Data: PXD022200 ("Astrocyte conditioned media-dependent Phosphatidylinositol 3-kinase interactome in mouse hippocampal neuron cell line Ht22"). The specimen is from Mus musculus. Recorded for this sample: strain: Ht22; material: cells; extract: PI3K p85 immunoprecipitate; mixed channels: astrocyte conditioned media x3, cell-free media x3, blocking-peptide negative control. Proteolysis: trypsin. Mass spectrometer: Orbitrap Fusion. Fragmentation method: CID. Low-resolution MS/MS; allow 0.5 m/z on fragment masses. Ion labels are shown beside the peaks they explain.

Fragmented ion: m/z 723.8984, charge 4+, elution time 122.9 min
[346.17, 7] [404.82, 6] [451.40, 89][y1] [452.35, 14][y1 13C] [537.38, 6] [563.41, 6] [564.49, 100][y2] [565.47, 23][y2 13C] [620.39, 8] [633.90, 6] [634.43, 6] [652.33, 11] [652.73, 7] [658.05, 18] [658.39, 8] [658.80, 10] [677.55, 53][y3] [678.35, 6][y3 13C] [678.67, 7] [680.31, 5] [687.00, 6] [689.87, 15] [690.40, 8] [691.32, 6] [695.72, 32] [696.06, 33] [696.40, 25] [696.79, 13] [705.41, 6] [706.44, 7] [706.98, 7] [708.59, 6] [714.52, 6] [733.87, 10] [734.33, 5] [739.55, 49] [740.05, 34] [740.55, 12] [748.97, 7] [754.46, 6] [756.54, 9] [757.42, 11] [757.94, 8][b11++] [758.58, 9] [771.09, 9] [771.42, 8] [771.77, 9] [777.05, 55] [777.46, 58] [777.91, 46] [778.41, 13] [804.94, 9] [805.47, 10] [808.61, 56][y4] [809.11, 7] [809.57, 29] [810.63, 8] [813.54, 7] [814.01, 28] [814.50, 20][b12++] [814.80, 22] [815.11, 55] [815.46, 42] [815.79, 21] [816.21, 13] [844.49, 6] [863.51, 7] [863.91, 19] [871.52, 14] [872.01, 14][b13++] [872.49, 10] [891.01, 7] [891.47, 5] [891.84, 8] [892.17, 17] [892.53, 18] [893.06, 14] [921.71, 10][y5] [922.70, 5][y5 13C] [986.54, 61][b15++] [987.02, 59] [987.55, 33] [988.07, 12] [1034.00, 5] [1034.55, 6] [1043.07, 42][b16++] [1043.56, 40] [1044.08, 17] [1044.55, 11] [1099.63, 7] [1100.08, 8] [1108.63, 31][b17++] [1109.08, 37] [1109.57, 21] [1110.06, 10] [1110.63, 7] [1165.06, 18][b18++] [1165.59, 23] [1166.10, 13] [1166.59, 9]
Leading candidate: [+304.2054]-IITHPNFN[+0.9840]GNTLDNDIMLIK[+304.2054] (prob. 60%); or [+304.2054]-IITHPNFNGNTLDN[+0.9840]DIMLIK[+304.2054] (prob. 15%); or [+304.2054]-IITHPNFNGN[+0.9840]TLDNDIMLIK[+304.2054] (prob. 10%); or [+304.2054]-IITHPN[+0.9840]FNGNTLDNDIMLIK[+304.2054] (prob. 10%)
Too few site-determining ions to place the modification firmly.
Protein match: Trypsin (P00761)
Position in protein: 78-97
Observed mass: 2891.564 Da